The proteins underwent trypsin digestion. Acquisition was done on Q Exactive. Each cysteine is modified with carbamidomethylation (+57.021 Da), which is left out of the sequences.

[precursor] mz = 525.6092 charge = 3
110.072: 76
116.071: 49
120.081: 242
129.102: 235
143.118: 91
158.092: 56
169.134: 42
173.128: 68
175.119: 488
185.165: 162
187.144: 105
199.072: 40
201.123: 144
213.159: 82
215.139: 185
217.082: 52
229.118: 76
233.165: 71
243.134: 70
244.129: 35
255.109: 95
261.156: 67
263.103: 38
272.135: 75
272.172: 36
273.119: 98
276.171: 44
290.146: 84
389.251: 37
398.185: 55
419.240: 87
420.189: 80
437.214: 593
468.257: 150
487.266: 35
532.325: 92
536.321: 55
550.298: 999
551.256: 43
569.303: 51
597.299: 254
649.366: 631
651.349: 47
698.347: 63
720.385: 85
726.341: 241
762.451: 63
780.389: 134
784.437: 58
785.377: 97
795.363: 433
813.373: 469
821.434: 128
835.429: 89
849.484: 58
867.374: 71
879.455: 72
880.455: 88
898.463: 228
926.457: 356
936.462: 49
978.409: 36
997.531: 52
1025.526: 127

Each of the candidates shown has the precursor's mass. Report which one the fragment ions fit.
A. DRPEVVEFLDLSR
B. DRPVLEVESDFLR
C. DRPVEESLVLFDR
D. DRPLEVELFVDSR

C, sequence DRPVEESLVLFDR.

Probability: 0.99
Interpreted peaks: y4 = 550.298 | y5 = 649.366 | y3 = 437.214 | y1 = 175.119 | b7 = 813.373 | b7-18 = 795.363 | b8 = 926.457 | b5 = 597.299 | imm. F = 120.081 | b6 = 726.341 | a8 = 898.463 | LV-28 internal = 185.165 | b4 = 468.257 | SL internal = 201.123 | b9 = 1025.526 | y2-17 = 273.119 | a7 = 785.377 | b2-17 = 255.109 | y2 = 290.146 | LV internal = 213.159 | y3-17 = 420.189 | VE internal = 229.118 | b2 = 272.135 | SL-28 internal = 173.128 | a6 = 698.347 | y6 = 762.451 | y7 = 849.484 | y1-17 = 158.092 | b7-18^2 = 398.185 | ES internal = 217.082 | a9 = 997.531 | a5 = 569.303 | ES-18 internal = 199.072 | FD internal = 263.103 | y12^3 = 487.266